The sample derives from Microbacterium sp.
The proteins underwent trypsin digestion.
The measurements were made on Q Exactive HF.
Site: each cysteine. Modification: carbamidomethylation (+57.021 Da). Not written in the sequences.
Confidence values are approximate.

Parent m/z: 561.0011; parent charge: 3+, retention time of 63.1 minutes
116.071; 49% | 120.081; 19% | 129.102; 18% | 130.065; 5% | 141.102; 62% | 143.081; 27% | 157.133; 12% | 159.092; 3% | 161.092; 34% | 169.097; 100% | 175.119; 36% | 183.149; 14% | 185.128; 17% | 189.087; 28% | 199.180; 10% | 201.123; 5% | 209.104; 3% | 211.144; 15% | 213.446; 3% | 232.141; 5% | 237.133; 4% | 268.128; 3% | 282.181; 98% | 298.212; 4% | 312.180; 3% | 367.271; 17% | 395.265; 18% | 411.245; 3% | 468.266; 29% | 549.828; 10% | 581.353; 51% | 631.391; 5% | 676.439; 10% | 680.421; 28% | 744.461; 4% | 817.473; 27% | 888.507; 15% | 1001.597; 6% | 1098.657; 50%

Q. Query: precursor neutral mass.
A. A neutral mass of 1679.981 Da follows from (m/z − 1.00728) × 3.

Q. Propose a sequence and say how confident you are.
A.
#1 STPALLPLAHVIGVHR [0.99]

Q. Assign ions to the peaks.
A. 161.092 a2 | 175.119 y1 | 189.087 b2 | 268.128 b3-H2O | 282.181 int. PAL | 298.212 int. ALL | 312.180 y2 | 395.265 int. PALL | 411.245 y3 | 468.266 y4 | 549.828 y10²⁺ | 581.353 y5 | 631.391 int. PLAHVI | 680.421 y6 | 817.473 y7 | 888.507 y8 | 1001.597 b10 | 1098.657 y10

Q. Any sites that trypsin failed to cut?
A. None present.